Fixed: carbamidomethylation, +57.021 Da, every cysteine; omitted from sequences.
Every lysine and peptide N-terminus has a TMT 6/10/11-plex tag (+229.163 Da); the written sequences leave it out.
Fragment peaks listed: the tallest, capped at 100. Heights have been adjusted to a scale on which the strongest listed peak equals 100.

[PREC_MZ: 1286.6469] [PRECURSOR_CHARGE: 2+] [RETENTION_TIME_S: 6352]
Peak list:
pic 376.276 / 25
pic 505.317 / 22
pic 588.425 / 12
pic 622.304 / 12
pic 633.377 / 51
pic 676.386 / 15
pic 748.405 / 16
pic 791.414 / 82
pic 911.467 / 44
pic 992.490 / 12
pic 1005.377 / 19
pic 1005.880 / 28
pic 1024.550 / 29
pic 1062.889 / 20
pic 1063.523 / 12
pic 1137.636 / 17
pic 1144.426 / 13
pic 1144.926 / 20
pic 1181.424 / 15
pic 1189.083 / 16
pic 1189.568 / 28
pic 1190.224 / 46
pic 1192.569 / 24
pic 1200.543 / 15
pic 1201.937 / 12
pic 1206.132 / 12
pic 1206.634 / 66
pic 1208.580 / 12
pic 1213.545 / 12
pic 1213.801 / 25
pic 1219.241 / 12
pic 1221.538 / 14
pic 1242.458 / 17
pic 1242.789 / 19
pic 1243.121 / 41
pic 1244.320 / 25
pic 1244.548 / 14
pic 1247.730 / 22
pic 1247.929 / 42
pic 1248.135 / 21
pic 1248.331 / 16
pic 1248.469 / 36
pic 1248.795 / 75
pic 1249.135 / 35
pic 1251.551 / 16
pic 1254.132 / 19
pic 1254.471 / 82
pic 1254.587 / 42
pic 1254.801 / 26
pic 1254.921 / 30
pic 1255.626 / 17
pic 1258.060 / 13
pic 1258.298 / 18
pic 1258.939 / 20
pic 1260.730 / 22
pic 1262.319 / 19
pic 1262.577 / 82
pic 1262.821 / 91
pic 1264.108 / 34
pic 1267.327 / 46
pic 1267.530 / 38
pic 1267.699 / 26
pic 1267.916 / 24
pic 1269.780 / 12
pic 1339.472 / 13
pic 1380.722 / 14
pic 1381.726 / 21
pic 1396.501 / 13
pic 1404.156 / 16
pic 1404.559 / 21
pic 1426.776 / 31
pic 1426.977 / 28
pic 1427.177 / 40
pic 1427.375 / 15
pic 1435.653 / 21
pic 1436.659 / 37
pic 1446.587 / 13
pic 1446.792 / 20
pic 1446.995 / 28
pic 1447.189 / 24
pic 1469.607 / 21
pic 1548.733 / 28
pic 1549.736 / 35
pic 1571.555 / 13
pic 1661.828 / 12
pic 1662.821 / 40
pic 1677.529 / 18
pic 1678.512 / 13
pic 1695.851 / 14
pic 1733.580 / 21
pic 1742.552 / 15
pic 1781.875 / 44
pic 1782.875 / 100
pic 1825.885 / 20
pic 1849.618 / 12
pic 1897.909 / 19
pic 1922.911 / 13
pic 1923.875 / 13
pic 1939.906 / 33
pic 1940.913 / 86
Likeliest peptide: GIFEDSGGAENEIIYDQEK [near certain]
Mods: only the fixed ones | Chemical formula: C107[13C]8H176N24[15N]2O40 | Calculated mass: 2571.2746 Da | Explained intensity: 20% | Taxon: Plasmodium falciparum
Ions assigned:
y1: 376.276
y2: 505.317
y3: 633.377
b4: 676.386
y4: 748.405
b5: 791.414
y5: 911.467
b8: 992.490
y6: 1024.550
b9: 1063.523
y7: 1137.636
b10: 1192.569
y9: 1380.722
y9 isotope: 1381.726
b12: 1435.653
b13: 1548.733
b13 isotope: 1549.736
b14: 1661.828
y14: 1781.875
b16: 1939.906

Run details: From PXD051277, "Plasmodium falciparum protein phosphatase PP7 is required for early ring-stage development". Sample organism: Plasmodium falciparum 3D7. Digest: trypsin. Fragmentation by CID; spectra measured on Orbitrap Eclipse.